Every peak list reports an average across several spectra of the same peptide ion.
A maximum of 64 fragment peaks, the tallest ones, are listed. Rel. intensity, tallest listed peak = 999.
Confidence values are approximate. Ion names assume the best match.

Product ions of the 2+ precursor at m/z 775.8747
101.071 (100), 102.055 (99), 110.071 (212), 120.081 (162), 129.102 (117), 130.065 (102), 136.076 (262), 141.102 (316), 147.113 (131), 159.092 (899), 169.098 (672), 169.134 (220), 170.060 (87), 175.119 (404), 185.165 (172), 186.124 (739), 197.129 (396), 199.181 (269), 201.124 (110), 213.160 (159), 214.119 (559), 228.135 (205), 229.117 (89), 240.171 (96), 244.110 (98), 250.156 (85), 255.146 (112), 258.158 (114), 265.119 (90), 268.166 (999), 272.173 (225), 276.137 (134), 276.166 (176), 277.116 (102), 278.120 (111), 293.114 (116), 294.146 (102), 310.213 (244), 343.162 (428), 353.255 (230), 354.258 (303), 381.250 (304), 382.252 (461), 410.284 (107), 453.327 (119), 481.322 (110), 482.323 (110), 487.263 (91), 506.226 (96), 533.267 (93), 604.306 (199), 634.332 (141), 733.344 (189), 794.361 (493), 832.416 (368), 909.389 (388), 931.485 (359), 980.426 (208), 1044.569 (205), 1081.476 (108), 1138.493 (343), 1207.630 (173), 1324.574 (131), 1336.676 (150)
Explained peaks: [(175.12, "y1 +R"), (272.17, "y2 +P"), (487.26, "y4 +TN"), (634.33, "y5 +F"), (794.36, "y6 +C[+57.0215]"), (909.39, "y7 +N[+0.9840]"), (980.43, "y8 +A"), (1081.48, "y9 +T"), (1138.49, "y10 +G"), (1324.57, "y11 +W"), (255.15, "y2-NH3"), (199.18, "a2"), (120.08, "imm F"), (159.09, "imm W")]
Likeliest peptide: LLWGTAN[+0.9840]C[+57.0215]FTNPR [99%]
PTMs: deamidation on N7 and carbamidomethylation on C8 | Explained intensity: 26% | Backbone bonds with an ion: 10 of 12 | Residues whose order the peaks leave open: T10-N11

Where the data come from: Source organism: Escherichia coli. Note that fragmentation was by HCD.